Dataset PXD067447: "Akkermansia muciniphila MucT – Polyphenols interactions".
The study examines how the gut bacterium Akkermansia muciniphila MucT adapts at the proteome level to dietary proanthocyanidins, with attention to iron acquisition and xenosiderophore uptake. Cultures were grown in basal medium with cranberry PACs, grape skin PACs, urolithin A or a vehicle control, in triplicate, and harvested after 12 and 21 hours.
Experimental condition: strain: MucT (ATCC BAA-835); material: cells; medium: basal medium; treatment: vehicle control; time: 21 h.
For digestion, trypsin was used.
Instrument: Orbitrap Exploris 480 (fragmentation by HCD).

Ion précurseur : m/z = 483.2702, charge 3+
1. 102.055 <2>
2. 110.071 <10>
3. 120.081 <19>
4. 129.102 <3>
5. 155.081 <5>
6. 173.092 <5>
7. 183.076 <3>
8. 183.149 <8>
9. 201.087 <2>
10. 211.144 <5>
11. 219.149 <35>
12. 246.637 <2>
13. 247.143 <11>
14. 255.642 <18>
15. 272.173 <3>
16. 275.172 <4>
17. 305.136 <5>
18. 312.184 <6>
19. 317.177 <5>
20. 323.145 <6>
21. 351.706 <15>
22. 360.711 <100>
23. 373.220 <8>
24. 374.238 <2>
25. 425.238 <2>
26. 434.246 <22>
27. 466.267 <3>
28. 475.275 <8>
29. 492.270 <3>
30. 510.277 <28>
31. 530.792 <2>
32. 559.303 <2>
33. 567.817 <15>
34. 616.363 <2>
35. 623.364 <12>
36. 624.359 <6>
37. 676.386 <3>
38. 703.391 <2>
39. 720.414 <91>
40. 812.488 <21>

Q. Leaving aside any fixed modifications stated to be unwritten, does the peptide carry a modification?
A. No, none to report.

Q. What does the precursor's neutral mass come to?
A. Applying (m/z − 1.00728) × 3 yields 1446.789 Da.

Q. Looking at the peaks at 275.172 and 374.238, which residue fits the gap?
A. With a residue mass of 99.068, valine (V) matches the gap of 99.066.

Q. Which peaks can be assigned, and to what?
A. 812.488 = y_8 | 567.817 = y_11^2 | 110.071 = immonium H | 475.275 = y_9^2 | 624.359 = y_12^2 | 173.092 = a_2 | 275.172 = y_3 | 466.267 = y_9-H2O^2 | 183.076 = b_2-H2O | 129.102 = y_1-H2O | 616.363 = y_6 | 102.055 = a_1 | 530.792 = y_10-NH3^2 | 201.087 = b_2 | 374.238 = y_4 | 559.303 = y_11-NH3^2

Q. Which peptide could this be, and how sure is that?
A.
* EALGQHPVEIVGAK	near certain
Looks chimeric with: VFPLHTPR, 2+, precursor 483.78. Ions: 247.143 = b_2 | 272.173 = y_2 | 373.220 = y_3 | 510.277 = y_4 | 623.364 = y_5 | 720.414 = y_6